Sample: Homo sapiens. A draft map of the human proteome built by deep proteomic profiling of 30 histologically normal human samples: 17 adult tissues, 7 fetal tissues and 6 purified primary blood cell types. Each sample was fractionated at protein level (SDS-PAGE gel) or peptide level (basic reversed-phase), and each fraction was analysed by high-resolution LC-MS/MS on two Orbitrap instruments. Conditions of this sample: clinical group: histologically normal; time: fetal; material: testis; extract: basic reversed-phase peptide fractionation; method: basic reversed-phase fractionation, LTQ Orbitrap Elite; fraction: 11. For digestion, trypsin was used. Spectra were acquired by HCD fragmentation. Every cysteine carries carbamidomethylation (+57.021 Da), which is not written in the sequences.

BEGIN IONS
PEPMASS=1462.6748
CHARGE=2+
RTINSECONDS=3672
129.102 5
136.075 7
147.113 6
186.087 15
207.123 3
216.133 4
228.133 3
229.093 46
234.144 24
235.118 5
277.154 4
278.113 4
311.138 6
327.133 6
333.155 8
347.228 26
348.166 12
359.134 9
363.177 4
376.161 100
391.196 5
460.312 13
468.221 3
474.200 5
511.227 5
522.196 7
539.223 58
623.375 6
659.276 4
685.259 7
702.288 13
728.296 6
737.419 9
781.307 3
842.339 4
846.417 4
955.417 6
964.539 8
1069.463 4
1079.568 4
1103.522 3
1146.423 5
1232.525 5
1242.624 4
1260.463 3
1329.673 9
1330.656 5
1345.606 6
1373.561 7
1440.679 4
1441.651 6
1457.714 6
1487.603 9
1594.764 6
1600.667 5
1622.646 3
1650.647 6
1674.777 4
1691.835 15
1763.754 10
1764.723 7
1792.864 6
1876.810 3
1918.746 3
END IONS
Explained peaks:
147.11 y1 +K
234.14 y2 +S
347.23 y3 +L
460.31 y4 +I
623.38 y5 +Y
737.42 y6 +N
964.54 y8 +NL
1079.57 y9 +D
1242.62 y10 +Y
1329.67 y11 +S
1457.71 y12 +Q
1594.76 y13 +H
1691.84 y14 +P
846.42 y14++
1792.86 y15 +T
229.09 b2 +[Carbamyl]-GQ
376.16 b3 +F
539.22 b4 +Y
702.29 b5 +Y
129.10 y1-H2O
216.13 y2-H2O
1440.68 y12-NH3
1103.52 y19-NH3++
359.13 b3-NH3
522.20 b4-NH3
685.26 b5-NH3
348.17 a3
511.23 a4
207.12 int PH-CO
228.13 int NL
235.12 int PH
277.15 int YI
278.11 int NY
311.14 int FY
327.13 int YY
363.18 int PHQ
391.20 int LNY
474.20 int FYY
728.30 int PHQSYD
136.08 Imm-Y
Proposed peptide: [Carbamyl]-GQFYYISDDTPHQSYDNLNYILSK, probability 99%
Modified residues: carbamylation on the N-terminus | Formula: C132H186N32O44 | Theoretical neutral mass: 2923.3301 Da | Mass error: +1.7 ppm | Intensity explained: 78% | Protein: 3 beta-hydroxysteroid dehydrogenase/Delta 5-->4-isomerase type 2 (HSD3B2, P26439) | Species: Homo sapiens | Measured neutral mass: 2923.335 Da